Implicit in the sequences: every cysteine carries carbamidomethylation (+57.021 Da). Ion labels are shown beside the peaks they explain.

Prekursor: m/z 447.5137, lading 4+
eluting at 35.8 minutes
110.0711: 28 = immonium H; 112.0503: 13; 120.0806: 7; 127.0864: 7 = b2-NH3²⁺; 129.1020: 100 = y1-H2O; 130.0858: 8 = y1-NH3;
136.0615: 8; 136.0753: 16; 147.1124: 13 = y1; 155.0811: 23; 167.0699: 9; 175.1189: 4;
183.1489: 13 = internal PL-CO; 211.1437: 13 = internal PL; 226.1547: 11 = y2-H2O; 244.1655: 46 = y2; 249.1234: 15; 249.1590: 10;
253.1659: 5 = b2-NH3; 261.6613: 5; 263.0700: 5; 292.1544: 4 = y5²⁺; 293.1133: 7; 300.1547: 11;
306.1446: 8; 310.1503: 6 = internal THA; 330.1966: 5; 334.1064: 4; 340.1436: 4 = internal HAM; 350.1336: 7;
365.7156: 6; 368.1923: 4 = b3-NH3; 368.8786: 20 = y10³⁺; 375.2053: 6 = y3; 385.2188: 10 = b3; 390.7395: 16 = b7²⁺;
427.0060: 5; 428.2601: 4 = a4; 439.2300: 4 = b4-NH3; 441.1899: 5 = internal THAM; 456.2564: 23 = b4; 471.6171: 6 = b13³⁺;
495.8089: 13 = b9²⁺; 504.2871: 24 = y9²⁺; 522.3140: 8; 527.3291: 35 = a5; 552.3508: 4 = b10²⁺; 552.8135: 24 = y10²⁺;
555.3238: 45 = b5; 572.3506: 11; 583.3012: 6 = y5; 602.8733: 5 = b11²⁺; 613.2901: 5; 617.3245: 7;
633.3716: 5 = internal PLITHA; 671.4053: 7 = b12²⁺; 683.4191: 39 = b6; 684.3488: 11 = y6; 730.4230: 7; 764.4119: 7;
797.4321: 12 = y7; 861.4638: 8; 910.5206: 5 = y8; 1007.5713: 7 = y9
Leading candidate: LRDAVKPPLITHAMPK
Confidence: confident, 99%
Could also be: n/a
PTMs: none | Formula: C81H139N23O20S | Monoisotopic mass: 1786.0287 Da | Error: -1.7 ppm | Intensity explained: 73% | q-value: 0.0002 | Observed mass: 1786.026 Da

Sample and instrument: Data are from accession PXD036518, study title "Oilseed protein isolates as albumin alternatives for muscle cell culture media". Conditions of this sample: organism: Brassica napus; material: rapeseed protein isolate; extract: alkaline extraction, acid precipitation, soluble at pH 7.2, ultrafiltration 3 kDa. enzyme=trypsin. Run on Orbitrap Exploris 480, fragmented with HCD.